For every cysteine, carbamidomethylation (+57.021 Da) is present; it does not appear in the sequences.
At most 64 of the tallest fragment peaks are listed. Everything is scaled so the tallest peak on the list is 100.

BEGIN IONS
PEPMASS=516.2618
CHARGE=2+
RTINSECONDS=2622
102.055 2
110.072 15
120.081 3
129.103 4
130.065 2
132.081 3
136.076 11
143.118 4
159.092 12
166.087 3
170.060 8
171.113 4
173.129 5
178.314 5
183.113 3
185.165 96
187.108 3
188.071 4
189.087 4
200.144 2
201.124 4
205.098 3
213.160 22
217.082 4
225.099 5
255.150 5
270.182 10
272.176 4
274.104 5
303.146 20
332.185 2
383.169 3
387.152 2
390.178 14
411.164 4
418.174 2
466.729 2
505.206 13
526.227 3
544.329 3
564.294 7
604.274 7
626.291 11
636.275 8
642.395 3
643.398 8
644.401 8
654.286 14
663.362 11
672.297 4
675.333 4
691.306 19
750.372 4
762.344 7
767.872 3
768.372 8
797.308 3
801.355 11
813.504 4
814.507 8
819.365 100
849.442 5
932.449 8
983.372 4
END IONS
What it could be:
#1 VIGASVDSHF (very strong)
Chemical formula: C46H70N12O15 | Matched intensity: 62% | Organism: Homo sapiens | Observed mass: 1030.509 Da | Peptide ends: one end was not made by the enzyme
Annotation:
* 110.072 = immonium H
* 120.081 = immonium F
* 143.118 = internal-IG-CO
* 166.087 = y1
* 171.113 = internal-IG
* 185.165 = a2
* 187.108 = internal-SV
* 213.160 = b2
* 225.099 = internal-SH
* 270.182 = b3
* 303.146 = y2
* 390.178 = y3
* 466.729 = y9^2
* 505.206 = y4
* 604.274 = y5
* 691.306 = y6
* 762.344 = y7
* 801.355 = y8-H2O
* 819.365 = y8
* 932.449 = y9

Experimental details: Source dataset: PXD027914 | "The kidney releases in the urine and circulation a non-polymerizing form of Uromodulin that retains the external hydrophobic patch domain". Sample organism: Homo sapiens. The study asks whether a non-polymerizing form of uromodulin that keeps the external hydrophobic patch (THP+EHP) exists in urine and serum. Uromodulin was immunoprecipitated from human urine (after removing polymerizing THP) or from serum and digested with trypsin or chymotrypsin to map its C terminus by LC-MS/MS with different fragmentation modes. The sample: method: Orbitrap Fusion Lumos, chymotrypsin digest, EThcD. The protease used was chymotrypsin. The fragmentation method was HCD.